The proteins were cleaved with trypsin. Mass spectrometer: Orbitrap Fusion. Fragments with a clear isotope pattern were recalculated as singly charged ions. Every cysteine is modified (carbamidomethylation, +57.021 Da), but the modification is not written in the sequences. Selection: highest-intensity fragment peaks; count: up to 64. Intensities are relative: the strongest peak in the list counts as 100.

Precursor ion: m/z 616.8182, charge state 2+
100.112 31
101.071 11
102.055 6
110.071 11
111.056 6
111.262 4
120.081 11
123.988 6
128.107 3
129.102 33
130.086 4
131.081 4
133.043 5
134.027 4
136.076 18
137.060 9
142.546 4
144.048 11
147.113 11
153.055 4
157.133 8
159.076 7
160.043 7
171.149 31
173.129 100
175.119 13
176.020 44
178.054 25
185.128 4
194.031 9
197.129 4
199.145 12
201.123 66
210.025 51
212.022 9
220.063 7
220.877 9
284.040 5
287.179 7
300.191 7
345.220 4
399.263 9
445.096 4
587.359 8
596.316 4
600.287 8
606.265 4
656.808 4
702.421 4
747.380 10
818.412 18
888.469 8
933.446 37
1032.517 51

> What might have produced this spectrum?
TVVDACLEVAR
P(correct): 99%

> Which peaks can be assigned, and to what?
immonium E 102.06, immonium C(cam) 133.04, a2 173.13, y1 175.12, b2 201.12, b3 300.19, y3 345.22, y5 587.36, y6 747.38, y7 818.41, y8 933.45, y9 1032.52

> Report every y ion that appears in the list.
y1, y3, y5, y6, y7, y8 and y9.

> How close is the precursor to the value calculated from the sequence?
Calculated m/z: 616.8188; error: -1.0 ppm.

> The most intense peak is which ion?
The ion observed at m/z 173.129 is a2. It represents the first 2 residues (TV), charge 1+, minus CO.